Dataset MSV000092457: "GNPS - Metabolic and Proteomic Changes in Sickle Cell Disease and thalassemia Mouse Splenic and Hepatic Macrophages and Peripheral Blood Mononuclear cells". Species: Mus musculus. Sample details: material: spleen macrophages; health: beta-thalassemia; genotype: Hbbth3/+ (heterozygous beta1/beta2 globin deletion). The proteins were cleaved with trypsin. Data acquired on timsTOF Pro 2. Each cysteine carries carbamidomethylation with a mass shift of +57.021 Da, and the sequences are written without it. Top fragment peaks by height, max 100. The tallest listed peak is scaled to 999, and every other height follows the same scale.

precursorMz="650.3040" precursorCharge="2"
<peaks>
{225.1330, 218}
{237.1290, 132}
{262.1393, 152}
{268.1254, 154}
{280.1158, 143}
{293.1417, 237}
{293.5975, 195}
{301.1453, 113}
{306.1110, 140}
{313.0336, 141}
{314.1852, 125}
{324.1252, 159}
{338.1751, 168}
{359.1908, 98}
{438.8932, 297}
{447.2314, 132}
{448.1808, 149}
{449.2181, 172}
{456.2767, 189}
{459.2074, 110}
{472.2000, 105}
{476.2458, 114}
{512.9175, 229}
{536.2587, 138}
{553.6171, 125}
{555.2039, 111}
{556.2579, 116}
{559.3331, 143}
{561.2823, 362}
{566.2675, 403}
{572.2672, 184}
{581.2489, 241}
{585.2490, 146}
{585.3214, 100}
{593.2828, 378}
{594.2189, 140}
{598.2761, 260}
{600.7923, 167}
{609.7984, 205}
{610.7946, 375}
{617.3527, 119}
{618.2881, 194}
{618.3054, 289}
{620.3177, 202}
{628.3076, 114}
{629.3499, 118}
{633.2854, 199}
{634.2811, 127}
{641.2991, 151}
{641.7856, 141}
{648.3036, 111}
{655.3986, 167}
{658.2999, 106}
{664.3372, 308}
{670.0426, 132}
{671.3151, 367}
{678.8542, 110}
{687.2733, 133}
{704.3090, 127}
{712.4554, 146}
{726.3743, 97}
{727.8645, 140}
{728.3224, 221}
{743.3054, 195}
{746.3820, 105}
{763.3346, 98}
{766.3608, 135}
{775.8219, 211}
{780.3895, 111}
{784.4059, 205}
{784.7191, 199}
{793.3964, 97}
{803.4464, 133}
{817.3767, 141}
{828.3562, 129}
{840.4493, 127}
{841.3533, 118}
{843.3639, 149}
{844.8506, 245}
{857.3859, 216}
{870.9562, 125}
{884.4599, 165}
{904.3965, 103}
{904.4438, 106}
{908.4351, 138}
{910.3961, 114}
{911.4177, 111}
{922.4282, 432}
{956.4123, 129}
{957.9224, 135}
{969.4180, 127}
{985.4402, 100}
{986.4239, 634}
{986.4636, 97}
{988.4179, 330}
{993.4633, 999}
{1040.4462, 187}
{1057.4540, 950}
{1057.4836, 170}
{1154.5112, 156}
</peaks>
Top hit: NKAEEAM[+15.9949]ATYR
Assignment confidence: 98%
Monoisotopic mass: 1298.5925 Da
Precursor error: +0.7 ppm
Intensity explained: 30%
Backbone bonds with an ion: 5 of 10
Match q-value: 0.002
Residues the ladder does not order: A6-R11
Annotated peaks:
857.3859 y7
986.4239 y8
1057.4540 y9
593.2828 y10^2
314.1852 b3
572.2672 b5
664.3372 y6-CH4SO
922.4282 y8-CH4SO
993.4633 y9-CH4SO
1040.4462 y9-NH3
561.2823 y10-CH4SO^2
225.1330 b2-H2O
843.3639 b8-H2O
618.3054 prec-CH4SO^2
641.2991 prec-H2O^2
641.7856 prec-NH3^2